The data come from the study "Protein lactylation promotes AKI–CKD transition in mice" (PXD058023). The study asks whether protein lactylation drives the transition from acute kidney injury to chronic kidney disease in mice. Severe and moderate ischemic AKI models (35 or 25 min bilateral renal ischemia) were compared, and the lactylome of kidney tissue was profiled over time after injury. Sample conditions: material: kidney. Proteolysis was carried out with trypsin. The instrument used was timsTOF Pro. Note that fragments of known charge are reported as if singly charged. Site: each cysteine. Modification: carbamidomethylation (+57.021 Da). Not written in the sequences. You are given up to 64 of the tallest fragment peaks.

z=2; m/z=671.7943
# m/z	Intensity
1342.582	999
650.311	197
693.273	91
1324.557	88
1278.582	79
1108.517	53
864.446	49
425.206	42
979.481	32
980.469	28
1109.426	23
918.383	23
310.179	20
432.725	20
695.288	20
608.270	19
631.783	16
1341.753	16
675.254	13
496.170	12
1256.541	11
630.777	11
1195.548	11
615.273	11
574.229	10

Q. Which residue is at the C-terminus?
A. K = lysine.

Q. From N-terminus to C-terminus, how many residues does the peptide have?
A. It has 10 residues.

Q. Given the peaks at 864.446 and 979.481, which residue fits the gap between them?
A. The difference is 115.035, which corresponds to aspartate (D), residue mass 115.027.

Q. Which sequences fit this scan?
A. M[+15.9949]SEDK[+86.0368]PQDYK
Conf.: probable

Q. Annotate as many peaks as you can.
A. 1342.582 is prec | 650.311 is y5 | 693.273 is b5 | 1108.517 is y8 | 864.446 is y6 | 425.206 is y3 | 979.481 is y7 | 918.383 is b7 | 310.179 is y2 | 432.725 is y6++ | 675.254 is b5-H2O | 1195.548 is y9

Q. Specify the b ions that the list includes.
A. b5 and b7.

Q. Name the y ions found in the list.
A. y2, y3, y5, y6, y7, y8 and y9.